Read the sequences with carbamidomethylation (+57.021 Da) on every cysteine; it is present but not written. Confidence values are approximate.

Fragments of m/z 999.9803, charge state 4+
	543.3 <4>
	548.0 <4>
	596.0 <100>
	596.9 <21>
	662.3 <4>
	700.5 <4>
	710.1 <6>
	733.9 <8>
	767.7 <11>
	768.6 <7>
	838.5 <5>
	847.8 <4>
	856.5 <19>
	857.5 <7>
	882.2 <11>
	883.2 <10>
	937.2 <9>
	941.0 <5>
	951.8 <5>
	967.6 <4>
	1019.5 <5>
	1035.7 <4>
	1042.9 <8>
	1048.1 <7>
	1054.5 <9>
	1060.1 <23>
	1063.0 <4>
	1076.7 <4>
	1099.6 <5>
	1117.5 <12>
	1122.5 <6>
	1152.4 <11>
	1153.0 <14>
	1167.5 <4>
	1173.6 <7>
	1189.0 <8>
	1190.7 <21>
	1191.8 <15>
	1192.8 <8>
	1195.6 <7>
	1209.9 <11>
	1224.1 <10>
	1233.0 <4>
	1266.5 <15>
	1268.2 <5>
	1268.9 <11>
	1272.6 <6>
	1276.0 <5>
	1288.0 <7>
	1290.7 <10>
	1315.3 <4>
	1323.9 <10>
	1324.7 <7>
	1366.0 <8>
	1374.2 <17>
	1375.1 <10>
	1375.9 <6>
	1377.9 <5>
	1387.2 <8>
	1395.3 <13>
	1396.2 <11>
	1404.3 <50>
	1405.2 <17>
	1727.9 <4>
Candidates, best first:
#1 HGGYKPTDEHKTDLNADNLQGGDDLDPNYVLSSRVR	90%
Molecular formula: C169H262N52O61
Monoisotopic mass: 3995.8998 Da
Error: -1.9 ppm
Intensity explained: 55%
Bonds covered: 14 of 35
Protein: Creatine kinase B-type (CKB, P05122)
Precursor neutral mass: 3995.892 Da
Order not fixed by the main ion series: H1-K5, P6-D8, E9-H10, D17-L19, G21-D23, L25-D26, P27-R36
Peak assignments: y10 = 1190.7; y10^2 = 596.0; y12^2 = 710.1; y13^2 = 767.7; y16^2 = 882.2; y20^2 = 1117.5; y21^2 = 1153.0; y22^2 = 1209.9; y23^2 = 1266.5; y24^2 = 1323.9; y25^2 = 1374.2; y31^2 = 1727.9; b5 = 543.3; b8 = 856.5; b10 = 1122.5; b13^2 = 733.9; b19^2 = 1054.5; b26^2 = 1404.3; y6-NH3 = 700.5; y10-NH3 = 1173.6; b9-H2O = 967.6; b26-H2O^2 = 1395.3; b8 isotope = 857.5; y10 isotope = 1191.8

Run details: Derived from Gallus gallus. The peptides result from digestion with trypsin. Instrument of acquisition: LTQ Orbitrap Velos. MS2 resolution: low (0.5 m/z tolerance).